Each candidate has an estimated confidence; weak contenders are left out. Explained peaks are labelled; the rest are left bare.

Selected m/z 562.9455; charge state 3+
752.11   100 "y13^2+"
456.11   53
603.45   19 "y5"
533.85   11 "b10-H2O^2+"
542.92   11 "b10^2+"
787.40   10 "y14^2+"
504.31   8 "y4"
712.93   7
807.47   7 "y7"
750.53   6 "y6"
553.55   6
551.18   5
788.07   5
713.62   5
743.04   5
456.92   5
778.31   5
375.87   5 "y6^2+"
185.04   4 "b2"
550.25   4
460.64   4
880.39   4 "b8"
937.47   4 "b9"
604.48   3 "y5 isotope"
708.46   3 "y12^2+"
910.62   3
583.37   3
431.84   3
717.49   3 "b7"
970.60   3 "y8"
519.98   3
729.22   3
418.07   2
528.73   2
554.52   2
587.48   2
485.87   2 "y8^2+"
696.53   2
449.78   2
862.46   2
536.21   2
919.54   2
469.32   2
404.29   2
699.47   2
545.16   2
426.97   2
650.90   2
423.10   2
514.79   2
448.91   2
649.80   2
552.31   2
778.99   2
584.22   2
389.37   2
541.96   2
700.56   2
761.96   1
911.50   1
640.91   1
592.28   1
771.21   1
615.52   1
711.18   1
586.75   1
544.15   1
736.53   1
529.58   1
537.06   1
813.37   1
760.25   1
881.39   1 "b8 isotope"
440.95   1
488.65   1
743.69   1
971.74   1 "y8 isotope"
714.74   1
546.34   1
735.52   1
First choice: LASDKSDYGFVDIEK 0.99
Mass error: -0.1 ppm
Matched intensity: 52%
Cleavages seen: 8 of 14
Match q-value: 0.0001

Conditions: The study covers Bathymodiolus thermophilus and Bathymodiolus azoricus. Sample conditions: material: gill tissue. Digestion of the proteins employed trypsin. Fragment tolerance: 0.5 m/z.